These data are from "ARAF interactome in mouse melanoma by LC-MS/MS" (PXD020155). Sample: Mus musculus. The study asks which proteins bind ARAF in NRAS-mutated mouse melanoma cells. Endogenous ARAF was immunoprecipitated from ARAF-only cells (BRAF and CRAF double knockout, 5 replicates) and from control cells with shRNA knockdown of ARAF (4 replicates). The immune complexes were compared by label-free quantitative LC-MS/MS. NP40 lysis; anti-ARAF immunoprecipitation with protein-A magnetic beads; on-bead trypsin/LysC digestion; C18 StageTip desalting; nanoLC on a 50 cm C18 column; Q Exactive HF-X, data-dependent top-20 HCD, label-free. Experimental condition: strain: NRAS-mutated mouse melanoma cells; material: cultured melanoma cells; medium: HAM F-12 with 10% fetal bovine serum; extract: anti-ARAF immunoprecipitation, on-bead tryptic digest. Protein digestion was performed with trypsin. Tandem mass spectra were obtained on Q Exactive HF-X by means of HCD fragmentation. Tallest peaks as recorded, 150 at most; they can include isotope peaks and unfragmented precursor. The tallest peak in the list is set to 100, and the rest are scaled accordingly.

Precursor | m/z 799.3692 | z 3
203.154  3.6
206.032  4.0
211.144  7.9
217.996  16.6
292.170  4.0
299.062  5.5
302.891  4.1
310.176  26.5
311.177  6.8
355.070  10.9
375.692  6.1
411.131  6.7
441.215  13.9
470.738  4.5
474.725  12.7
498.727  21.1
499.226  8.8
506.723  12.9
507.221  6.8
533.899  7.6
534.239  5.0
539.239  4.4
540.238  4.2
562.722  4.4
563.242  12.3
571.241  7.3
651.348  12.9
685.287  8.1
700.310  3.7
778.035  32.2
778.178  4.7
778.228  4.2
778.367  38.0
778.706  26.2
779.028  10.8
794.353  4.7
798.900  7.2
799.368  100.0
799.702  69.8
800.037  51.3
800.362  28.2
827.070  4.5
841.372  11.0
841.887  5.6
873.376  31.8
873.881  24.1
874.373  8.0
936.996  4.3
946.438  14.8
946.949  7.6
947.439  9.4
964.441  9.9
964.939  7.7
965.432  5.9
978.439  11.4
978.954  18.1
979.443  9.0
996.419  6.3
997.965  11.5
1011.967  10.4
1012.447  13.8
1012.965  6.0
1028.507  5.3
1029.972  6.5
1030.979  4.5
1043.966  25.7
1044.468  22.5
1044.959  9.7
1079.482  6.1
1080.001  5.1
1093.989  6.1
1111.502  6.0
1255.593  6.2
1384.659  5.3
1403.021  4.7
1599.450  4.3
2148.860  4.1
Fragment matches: y2 (310.176) | y2 iso1 (311.177) | b6²⁺ (375.692) | y3 (441.215) | b8²⁺ (506.723) | b8²⁺ iso1 (507.221) | b9-NH3²⁺ (562.722) | b9²⁺ (571.241) | y5 (651.348) | b11²⁺ (685.287) | precursor-CH4SO³⁺ (778.035) | precursor-CH4SO³⁺ iso1 (778.367) | precursor-CH4SO³⁺ iso2 (778.706) | precursor³⁺ (799.368) | precursor³⁺ iso1 (799.702) | precursor³⁺ iso2 (800.037) | b14²⁺ (873.376) | b14²⁺ iso1 (873.881) | b16²⁺ (978.439) | b8 (1012.447) | b17²⁺ (1043.966) | b17²⁺ iso1 (1044.468) | y18-H2O²⁺ (1111.502) | y11 (1384.659)
Ranked matches:
1. RRGHNEM[Oxidation]DEPMFTQPLMYK - leaning
2. RRGHNEMDEPM[Oxidation]FTQPLMYK - doubtful
The peaks do not settle the modification site.
From protein: 2-oxoglutarate dehydrogenase-like, mitochondrial (Ogdhl, E9Q7L0); Protein positions: 516-534; Observed mass: 2395.086 Da